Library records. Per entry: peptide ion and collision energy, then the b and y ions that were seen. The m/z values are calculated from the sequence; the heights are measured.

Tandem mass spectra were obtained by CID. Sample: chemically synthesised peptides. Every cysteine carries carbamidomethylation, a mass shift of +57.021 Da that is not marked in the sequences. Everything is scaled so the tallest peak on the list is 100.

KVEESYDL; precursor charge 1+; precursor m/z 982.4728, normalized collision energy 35
357.213 : 3% b3
410.192 : 1% y3
486.256 : 6% b4
497.224 : 1% y4
573.288 : 7% b5
626.267 : 1% y5
736.351 : 32% b6
755.309 : 4% y6
851.378 : 100% b7
854.378 : 3% y7

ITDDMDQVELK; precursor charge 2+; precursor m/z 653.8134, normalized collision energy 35
215.139 : 13% b2
260.197 : 11% y2
330.166 : 3% b3
366.200 : 1% y6++
389.239 : 14% y3
431.721 : 1% y7++
445.193 : 10% b4
488.308 : 15% y4
489.234 : 4% y8++
546.747 : 5% y9++
576.233 : 10% b5
597.271 : 21% y10++
616.366 : 12% y5
691.260 : 7% b6
731.393 : 37% y6
819.319 : 8% b7
862.434 : 21% y7
918.387 : 12% b8
977.461 : 21% y8
1047.430 : 13% b9
1092.488 : 100% y9
1160.514 : 13% b10
1193.535 : 21% y10

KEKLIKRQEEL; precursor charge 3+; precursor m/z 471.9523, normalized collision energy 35
193.624 : 1% b3++
250.166 : 1% b4++
258.145 : 3% b2
261.145 : 1% y2
306.708 : 1% b5++
370.755 : 4% b6++
386.240 : 5% b3
390.187 : 1% y3
401.725 : 5% y6++
448.806 : 7% b7++
458.267 : 3% y7++
499.324 : 1% b4
512.835 : 4% b8++
514.809 : 10% y8++
518.246 : 1% y4
577.356 : 24% b9++
578.856 : 36% y9++
612.408 : 2% b5
641.878 : 74% b10++
643.377 : 100% y10++
674.347 : 6% y5
740.503 : 1% b6
802.442 : 4% y6
896.604 : 1% b7
915.526 : 1% y7
1028.610 : 1% y8
1156.705 : 1% y9

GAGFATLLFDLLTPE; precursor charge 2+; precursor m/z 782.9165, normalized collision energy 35
245.113 : 8% y2
333.156 : 3% b4
346.161 : 2% y3
404.193 : 11% b5
459.245 : 5% y4
505.241 : 18% b6
572.329 : 14% y5
618.325 : 100% b7
687.356 : 16% y6
731.409 : 21% b8
834.424 : 6% y7
878.477 : 7% b9
947.508 : 7% y8
1060.593 : 5% y9
1106.588 : 5% b11
1161.640 : 2% y10
1219.672 : 2% b12
1232.677 : 5% y11
1320.720 : 10% b13
1417.773 : 7% b14
1436.767 : 1% y13

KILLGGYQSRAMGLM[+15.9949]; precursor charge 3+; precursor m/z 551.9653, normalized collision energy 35
166.053 : 7% y1
242.186 : 1% b2
263.192 : 1% b5++
279.137 : 3% y2
291.702 : 1% b6++
336.159 : 9% y3
347.672 : 1% y6++
355.270 : 1% b3
373.234 : 1% b7++
391.188 : 1% y7++
437.263 : 3% b8++
455.218 : 2% y8++
467.199 : 3% y4
468.354 : 4% b4
480.779 : 1% b9++
525.376 : 2% b5
536.749 : 3% y9++
538.236 : 5% y5
558.830 : 2% b10++
565.260 : 1% y10++
582.397 : 1% b6
593.771 : 1% y11++
594.348 : 5% b11++
650.313 : 1% y12++
659.869 : 25% b12++
688.379 : 13% b13++
694.337 : 2% y6
706.855 : 1% y13++
744.921 : 100% b14++
745.461 : 100% b7
763.397 : 2% y14++
781.370 : 3% y7
873.519 : 1% b8
909.428 : 1% y8
960.551 : 1% b9
1116.652 : 1% b10
1375.751 : 1% b13

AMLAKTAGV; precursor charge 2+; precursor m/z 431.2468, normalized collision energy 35
175.108 : 22% y2
203.085 : 39% b2
246.145 : 1% y3
258.154 : 1% b5++
316.169 : 18% b3
330.208 : 16% y7++
344.197 : 1% b7++
347.193 : 1% y4
372.707 : 1% b8++
387.206 : 8% b4
395.728 : 5% y8++
475.287 : 13% y5
515.301 : 1% b5
546.325 : 38% y6
616.349 : 1% b6
659.409 : 100% y7
687.386 : 4% b7
744.407 : 2% b8
790.449 : 1% y8

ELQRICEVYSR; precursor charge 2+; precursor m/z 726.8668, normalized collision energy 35
243.134 : 3% b2
320.692 : 1% b5++
327.166 : 10% y5++
371.193 : 14% b3
407.182 : 5% y6++
425.214 : 18% y3
465.229 : 13% b7++
524.283 : 40% y4
527.294 : 11% b4
596.295 : 22% b9++
605.803 : 15% y9++
639.811 : 21% b10++
640.378 : 21% b5
653.325 : 25% y5
662.346 : 100% y10++
800.408 : 8% b6
813.356 : 6% y6
926.440 : 8% y7
929.451 : 24% b7
1028.519 : 10% b8
1082.541 : 1% y8
1191.583 : 1% b9
1210.600 : 1% y9
1278.615 : 8% b10

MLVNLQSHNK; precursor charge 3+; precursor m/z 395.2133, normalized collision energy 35
147.113 : 1% y1
199.611 : 1% y3++
243.127 : 1% y4++
245.132 : 11% b2
261.156 : 2% y2
307.156 : 1% y5++
344.200 : 1% b3
363.698 : 1% y6++
398.215 : 1% y3
420.720 : 7% y7++
458.243 : 1% b4
462.242 : 1% b8++
470.254 : 100% y8++
485.247 : 3% y4
519.263 : 1% b9++
526.796 : 49% y9++
571.327 : 1% b5
613.305 : 1% y5
699.386 : 1% b6
726.389 : 1% y6
840.432 : 1% y7
923.477 : 1% b8

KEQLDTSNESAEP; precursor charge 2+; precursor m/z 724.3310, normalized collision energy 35
245.113 : 1% y2
258.145 : 1% b2
316.150 : 1% y3
358.185 : 1% b6++
386.203 : 1% b3
403.182 : 1% y4
499.287 : 3% b4
523.243 : 1% b9++
532.225 : 1% y5
566.759 : 1% b10++
602.278 : 6% b11++
614.314 : 4% b5
646.268 : 1% y6
666.799 : 100% b12++
715.362 : 4% b6
733.300 : 1% y7
802.394 : 1% b7
834.348 : 4% y8
916.437 : 1% b8
949.375 : 1% y9
1045.480 : 5% b9
1062.459 : 1% y10
1132.512 : 2% b10
1190.517 : 1% y11
1203.549 : 10% b11
1319.560 : 1% y12
1332.591 : 24% b12

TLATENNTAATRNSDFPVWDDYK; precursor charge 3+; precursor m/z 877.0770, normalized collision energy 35
286.176 : 1% b3
310.176 : 3% y2
387.224 : 1% b4
413.193 : 1% y6++
425.203 : 2% y3
461.719 : 1% y7++
516.266 : 1% b5
535.253 : 1% y8++
540.230 : 2% y4
622.815 : 1% b12++
630.309 : 1% b6
636.283 : 1% y10++
679.837 : 2% b13++
693.304 : 1% y11++
723.353 : 3% b14++
726.309 : 5% y5
744.352 : 2% b7
771.355 : 9% y12++
780.866 : 7% b15++
821.878 : 6% y13++
825.378 : 2% y6
845.400 : 16% b8
854.400 : 9% b16++
857.397 : 15% y14++
892.916 : 6% y15++
902.927 : 1% b17++
916.437 : 1% b9
922.430 : 13% y7
943.439 : 9% y16++
952.461 : 3% b18++
987.474 : 1% b10
1000.461 : 7% y17++
1045.500 : 3% b19++
1057.482 : 21% y18++
1069.499 : 10% y8
1088.522 : 2% b11
1103.014 : 2% b20++
1122.004 : 16% y19++
1160.527 : 3% b21++
1172.527 : 39% y20++
1184.526 : 7% y9
1208.046 : 100% y21++
1242.059 : 1% b22++
1244.623 : 1% b12
1271.558 : 4% y10
1358.666 : 1% b13
1385.601 : 1% y11
1445.698 : 1% b14
1560.725 : 1% b15
1707.793 : 1% b16
1784.824 : 1% y15
1804.846 : 1% b17

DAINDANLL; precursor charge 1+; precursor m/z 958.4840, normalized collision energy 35
300.155 : 1% b3
359.229 : 1% y3
414.198 : 3% b4
430.266 : 1% y4
529.225 : 3% b5
545.293 : 1% y5
600.262 : 7% b6
659.336 : 6% y6
714.305 : 12% b7
772.420 : 4% y7
827.389 : 100% b8
843.457 : 1% y8

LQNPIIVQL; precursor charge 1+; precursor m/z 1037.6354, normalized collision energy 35
356.193 : 2% b3
359.229 : 1% y3
453.246 : 3% b4
472.313 : 2% y4
566.330 : 13% b5
585.397 : 1% y5
679.414 : 53% b6
682.450 : 60% y6
778.482 : 100% b7
796.493 : 22% y7
906.541 : 64% b8
924.551 : 6% y8

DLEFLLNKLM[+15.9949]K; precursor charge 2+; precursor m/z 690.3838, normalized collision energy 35
229.118 : 23% b2
294.148 : 17% y2
325.189 : 1% y5++
358.161 : 38% b3
381.731 : 3% y6++
407.232 : 19% y3
438.273 : 6% y7++
487.271 : 13% b8++
505.229 : 36% b4
511.807 : 57% y8++
535.327 : 30% y4
543.813 : 1% b9++
576.328 : 47% y9++
617.331 : 7% b10++
618.313 : 40% b5
632.870 : 36% y10++
649.370 : 98% y5
731.397 : 22% b6
762.454 : 100% y6
845.440 : 6% b7
875.538 : 66% y7
973.535 : 8% b8
1022.607 : 47% y8
1086.619 : 31% b9
1151.649 : 13% y9
1233.655 : 23% b10

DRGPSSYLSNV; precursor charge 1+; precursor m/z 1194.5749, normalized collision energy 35
426.210 : 1% b4
432.245 : 1% y4
513.242 : 1% b5
595.309 : 1% y5
600.274 : 1% b6
682.341 : 1% y6
763.337 : 1% b7
769.373 : 1% y7
866.425 : 1% y8
876.421 : 1% b8
923.447 : 2% y9
963.453 : 5% b9
1077.496 : 10% b10
1079.548 : 100% y10